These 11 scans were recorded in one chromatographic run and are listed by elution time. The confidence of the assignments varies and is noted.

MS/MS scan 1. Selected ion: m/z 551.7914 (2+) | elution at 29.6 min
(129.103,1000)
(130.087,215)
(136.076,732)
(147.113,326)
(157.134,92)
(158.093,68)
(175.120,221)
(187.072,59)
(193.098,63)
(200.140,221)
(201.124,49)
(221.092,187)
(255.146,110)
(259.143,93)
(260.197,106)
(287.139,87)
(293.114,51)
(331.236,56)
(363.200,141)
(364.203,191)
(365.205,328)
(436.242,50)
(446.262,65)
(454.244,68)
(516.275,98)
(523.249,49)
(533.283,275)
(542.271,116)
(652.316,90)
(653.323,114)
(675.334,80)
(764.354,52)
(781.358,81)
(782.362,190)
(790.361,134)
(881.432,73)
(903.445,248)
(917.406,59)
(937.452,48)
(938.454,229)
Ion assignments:
147.113 → y1 +K
260.197 → y2 +L
331.236 → y3 +A
446.262 → y4 +D
675.334 → y6 +NN(+0.98)
790.361 → y7 +D
903.445 → y8 +L
516.275 → y9++ +K
200.140 → b2 +AK
129.103 → y1-H2O
130.087 → y1-NH3
938.454 → b9-H2O
Top candidate: AKLDNN(+0.98)DALK 65% or AKLDN(+0.98)NDALK 35%
Protein: Isocitrate dehydrogenase [NADP] (692823, Q2F681)

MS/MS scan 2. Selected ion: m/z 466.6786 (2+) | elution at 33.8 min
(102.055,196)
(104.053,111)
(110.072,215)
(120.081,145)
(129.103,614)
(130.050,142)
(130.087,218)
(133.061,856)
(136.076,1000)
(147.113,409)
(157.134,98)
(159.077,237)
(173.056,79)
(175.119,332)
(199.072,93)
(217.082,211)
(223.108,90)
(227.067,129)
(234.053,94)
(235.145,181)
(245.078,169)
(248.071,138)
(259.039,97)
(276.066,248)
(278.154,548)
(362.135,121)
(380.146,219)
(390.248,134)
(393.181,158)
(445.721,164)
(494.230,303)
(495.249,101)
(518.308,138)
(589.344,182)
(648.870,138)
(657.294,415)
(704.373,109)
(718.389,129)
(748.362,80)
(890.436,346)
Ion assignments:
147.113 → y1 +K
278.154 → y2 +M
393.181 → y3 +N(+0.98)
494.230 → y4 +T
657.294 → y5 +Y
276.066 → b2 +DC(+57.02)
129.103 → y1-H2O
130.087 → y1-NH3
248.071 → a2
362.135 → internal-YTN(+0.98)-H2O
380.146 → internal-YTN(+0.98)
104.053 → Imm-M
136.076 → Imm-Y
Top candidate: DC(+57.02)YTN(+0.98)MK 99%
Monoisotopic mass: 931.3416 Da
Matched intensity: 48%
Residues the ladder does not order: D1-C2

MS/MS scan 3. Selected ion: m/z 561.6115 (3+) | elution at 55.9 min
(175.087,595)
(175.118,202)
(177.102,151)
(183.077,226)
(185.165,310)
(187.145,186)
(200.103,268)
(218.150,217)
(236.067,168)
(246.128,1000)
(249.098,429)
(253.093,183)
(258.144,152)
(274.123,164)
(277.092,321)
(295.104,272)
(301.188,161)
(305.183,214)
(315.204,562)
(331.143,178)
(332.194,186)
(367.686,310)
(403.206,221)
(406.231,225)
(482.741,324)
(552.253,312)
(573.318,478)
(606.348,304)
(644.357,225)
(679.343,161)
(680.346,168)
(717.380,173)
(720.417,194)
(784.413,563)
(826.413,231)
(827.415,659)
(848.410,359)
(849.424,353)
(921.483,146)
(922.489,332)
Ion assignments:
218.150 → y2 +AK
305.183 → y3 +S
406.231 → y4 +T
606.348 → y6 +SL
253.093 → b2 +HD
717.380 → y7-NH3
Top candidate: HDKFSFADQSLTSAK selected as M+1 90%
Monoisotopic mass: 1680.8107 Da
Matched intensity: 11%
Protein: DNA/RNA non-specific endonuclease domain-containing protein (A0A8R1WHH6)
Residues the ladder does not order: H1-D2, K3-Q9, S10-L11, A14-K15

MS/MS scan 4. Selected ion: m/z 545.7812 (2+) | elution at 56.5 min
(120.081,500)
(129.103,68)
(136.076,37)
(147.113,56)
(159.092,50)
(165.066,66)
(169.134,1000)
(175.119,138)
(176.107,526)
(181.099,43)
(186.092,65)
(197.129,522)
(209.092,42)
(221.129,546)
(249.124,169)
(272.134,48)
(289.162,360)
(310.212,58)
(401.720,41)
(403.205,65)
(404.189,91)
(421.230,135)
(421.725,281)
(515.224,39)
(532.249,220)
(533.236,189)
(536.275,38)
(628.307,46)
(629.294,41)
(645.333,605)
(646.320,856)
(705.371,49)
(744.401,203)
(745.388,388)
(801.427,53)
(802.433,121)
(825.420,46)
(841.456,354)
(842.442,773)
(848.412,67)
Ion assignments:
175.119 → y1 +R
289.162 → y2 +N
404.189 → y3 +N(+0.98)
533.236 → y4 +E
646.320 → y5 +L
745.388 → y6 +V
842.442 → y7 +P
421.725 → y7++
249.124 → b2 +FT
272.134 → y2-NH3
515.224 → y4-H2O
628.307 → y5-H2O
629.294 → y5-NH3
825.420 → y7-NH3
221.129 → a2
169.134 → internal-PV-CO
197.129 → internal-PV
310.212 → internal-PVL
120.081 → Imm-F
Top candidate: FTPVLEN(+0.98)NR 98%
Monoisotopic mass: 1089.5455 Da
Matched intensity: 68%
Residues the ladder does not order: F1-T2

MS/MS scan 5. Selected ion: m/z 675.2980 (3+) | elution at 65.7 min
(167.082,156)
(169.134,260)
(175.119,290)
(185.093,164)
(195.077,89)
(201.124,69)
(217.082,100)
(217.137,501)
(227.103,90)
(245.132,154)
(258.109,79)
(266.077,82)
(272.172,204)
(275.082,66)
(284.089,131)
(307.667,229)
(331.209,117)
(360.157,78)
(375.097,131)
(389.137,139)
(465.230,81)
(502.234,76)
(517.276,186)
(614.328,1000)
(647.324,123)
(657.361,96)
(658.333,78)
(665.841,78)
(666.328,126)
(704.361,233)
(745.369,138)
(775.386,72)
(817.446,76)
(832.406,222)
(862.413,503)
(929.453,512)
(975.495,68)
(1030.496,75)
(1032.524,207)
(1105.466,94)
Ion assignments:
175.119 → y1 +R
331.209 → y3 +GV
517.276 → y5 +GE
614.328 → y6 +P
307.667 → y6++
745.369 → y7 +M
832.406 → y8 +S
929.453 → y9 +P
465.230 → y9++
1030.496 → y10 +T
245.132 → b2 +IM
360.157 → b3 +D
502.234 → b5 +AA
217.137 → a2
167.082 → internal-PS-H2O
185.093 → internal-PS
217.082 → internal-TD
258.109 → internal-DAA
275.082 → internal-C(+57.02)N
Top candidate: IMDAAC(+57.02)NTDTPSMPGEGVR selected as M+2 98%
Monoisotopic mass: 2020.8652 Da
Matched intensity: 59%
Protein: GB1/RHD3-type G domain-containing protein (101737960, A0A8R2ANI8)
Residues the ladder does not order: I1-M2, C6-D9, G15-E16, G17-V18

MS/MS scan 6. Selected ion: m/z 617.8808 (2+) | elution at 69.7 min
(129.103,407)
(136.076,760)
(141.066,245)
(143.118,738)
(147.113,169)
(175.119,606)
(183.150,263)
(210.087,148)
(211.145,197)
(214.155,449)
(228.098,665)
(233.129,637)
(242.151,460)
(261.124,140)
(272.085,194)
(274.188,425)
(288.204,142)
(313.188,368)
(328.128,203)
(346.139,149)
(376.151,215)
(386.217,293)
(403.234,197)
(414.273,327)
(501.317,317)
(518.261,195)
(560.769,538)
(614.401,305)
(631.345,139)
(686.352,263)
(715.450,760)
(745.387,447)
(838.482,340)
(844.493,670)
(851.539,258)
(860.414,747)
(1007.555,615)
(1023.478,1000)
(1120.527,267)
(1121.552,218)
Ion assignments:
147.113 → y1 +K
414.273 → y4 +PVA
851.539 → y9
242.151 → b2 +(+57.02)-LA
313.188 → b3 +A
129.103 → y1-H2O
143.118 → a1
214.155 → a2
Top candidate: (+57.02)-LAAAPVVAAPVAK 35% or something unlisted 65%

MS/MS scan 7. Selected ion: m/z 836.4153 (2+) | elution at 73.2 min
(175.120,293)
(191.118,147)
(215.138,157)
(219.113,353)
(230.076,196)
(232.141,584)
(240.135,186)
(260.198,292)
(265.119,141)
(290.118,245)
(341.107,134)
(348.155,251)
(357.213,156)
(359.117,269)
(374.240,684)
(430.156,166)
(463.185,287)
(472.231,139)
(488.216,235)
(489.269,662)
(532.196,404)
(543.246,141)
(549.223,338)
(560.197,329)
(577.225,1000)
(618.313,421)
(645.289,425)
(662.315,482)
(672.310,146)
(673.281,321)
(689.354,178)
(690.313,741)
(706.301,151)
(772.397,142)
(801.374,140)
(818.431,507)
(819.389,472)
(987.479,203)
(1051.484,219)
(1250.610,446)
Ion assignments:
1250.610 → y10
265.119 → a2
Top candidate: YEKPDIFC(+57.02)LQETK selected as M+1 60% or NYPQLVHQKDSEGR selected as M+1 5% or something unlisted 35%

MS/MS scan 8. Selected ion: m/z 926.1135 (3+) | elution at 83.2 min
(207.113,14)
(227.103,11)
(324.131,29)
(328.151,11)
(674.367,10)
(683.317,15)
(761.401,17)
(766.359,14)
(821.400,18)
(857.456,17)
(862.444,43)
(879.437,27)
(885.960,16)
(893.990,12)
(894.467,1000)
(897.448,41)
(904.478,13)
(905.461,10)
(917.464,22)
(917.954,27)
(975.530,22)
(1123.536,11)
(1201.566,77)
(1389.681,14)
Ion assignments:
674.367 → y6
761.401 → y7 +S
862.444 → y8 +T
975.530 → y9 +L
1389.681 → y13
324.131 → b3 +DAH
683.317 → b6 +PYV
897.448 → b8 +TL
1123.536 → b10 +PE
766.359 → b7-H2O
879.437 → b8-H2O
Top candidate: DAHPYVTLPETYN(+0.98)GNQLTSYGGHIK 75% or DAHPYVTLPETYNGN(+0.98)QLTSYGGHIK 10% or something unlisted 15%

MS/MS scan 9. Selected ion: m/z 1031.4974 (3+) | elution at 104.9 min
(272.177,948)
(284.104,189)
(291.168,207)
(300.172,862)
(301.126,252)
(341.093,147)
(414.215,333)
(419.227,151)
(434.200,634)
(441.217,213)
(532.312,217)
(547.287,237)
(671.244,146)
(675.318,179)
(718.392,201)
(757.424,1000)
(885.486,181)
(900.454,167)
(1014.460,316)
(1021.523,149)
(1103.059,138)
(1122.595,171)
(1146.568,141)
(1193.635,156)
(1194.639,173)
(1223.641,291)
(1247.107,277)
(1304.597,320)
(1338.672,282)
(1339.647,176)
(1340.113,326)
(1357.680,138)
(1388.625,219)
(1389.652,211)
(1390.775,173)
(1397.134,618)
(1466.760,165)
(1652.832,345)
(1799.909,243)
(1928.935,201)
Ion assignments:
434.200 → y4
547.287 → y5 +I
757.424 → y7 +PL
885.486 → y8 +Q
1223.641 → y12
1338.672 → y13 +D
1466.760 → y14 +K
1652.832 → y16 +GE
1799.909 → y17 +F
900.454 → y17++
1928.935 → y18 +E
1021.523 → y19++ +L
1103.059 → y20++ +Y
1146.568 → y21++ +S
1247.107 → y23++ +SN
1304.597 → y24++ +D
300.172 → b2 +IW
414.215 → b3 +N
1388.625 → y26-NH3++
272.177 → a2
Top candidate: IWNADSNSYLEFGEKDAN(-17.03)GIQPLIGSDR 70% or something unlisted 30%

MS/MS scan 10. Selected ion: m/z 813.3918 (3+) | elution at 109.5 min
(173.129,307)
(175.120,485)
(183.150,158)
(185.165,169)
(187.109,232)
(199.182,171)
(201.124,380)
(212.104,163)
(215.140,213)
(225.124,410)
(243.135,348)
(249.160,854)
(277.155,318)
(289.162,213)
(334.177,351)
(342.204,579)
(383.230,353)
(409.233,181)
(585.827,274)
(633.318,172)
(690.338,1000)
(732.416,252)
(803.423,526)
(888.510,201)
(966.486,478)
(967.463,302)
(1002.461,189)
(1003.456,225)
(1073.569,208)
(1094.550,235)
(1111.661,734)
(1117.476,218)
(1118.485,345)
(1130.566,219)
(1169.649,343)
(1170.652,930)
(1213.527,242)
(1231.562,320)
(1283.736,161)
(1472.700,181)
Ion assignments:
175.120 → y1 +R
289.162 → y3 +GG
633.318 → y6 +NMV
690.338 → y7 +G
803.423 → y8 +L
966.486 → y9 +Y
1094.550 → y10 +Q
1231.562 → b10
1472.700 → b12 +LQ
1213.527 → b10-H2O
334.177 → internal-YLG
Top candidate: (+42.01)-ENNPYGHLYTLQYLGNMVGGR 30% or something unlisted 70%

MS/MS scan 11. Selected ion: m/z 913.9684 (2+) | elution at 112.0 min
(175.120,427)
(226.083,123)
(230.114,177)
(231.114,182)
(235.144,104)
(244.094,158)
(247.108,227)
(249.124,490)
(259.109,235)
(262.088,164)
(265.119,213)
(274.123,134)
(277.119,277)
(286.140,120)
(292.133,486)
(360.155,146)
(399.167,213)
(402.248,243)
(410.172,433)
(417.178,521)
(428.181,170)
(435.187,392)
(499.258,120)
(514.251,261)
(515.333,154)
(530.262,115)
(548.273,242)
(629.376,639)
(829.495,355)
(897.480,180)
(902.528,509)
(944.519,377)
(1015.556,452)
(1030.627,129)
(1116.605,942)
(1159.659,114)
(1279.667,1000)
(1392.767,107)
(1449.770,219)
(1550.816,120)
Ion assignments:
175.120 → y1 +R
402.248 → y4 +GAV
515.333 → y5 +I
829.495 → y8 +TNV
944.519 → y9 +D
1015.556 → y10 +A
1116.605 → y11 +T
1279.667 → y12 +Y
1392.767 → y13 +L
1449.770 → y14 +G
1550.816 → y15 +T
277.119 → b2 +(+42.01)-SF
435.187 → b4 +TG
548.273 → b5 +L
259.109 → b2-H2O
360.155 → b3-H2O
417.178 → b4-H2O
530.262 → b5-H2O
249.124 → a2
247.108 → internal-YT-H2O
265.119 → internal-YT
Top candidate: (+42.01)-SFTGLYTADTNVIGAVR 80% or something unlisted 20%

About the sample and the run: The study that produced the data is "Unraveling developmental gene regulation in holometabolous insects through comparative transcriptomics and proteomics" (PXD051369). Source organism: Bombyx mori. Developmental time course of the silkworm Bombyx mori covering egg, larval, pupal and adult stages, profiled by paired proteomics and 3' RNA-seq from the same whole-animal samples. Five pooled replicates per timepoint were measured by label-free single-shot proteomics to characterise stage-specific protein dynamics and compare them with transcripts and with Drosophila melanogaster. Cryo-milled whole animals lysed in LDS/DTT, short NuPAGE gel run, in-gel trypsin digestion, C18 StageTips; 50 cm C18 nanoLC, Orbitrap Exploris 480, positive mode, top-20 DDA; MaxQuant LFQ. The protein sample was treated with trypsin for digestion. These are HCD spectra acquired on Orbitrap Exploris 480.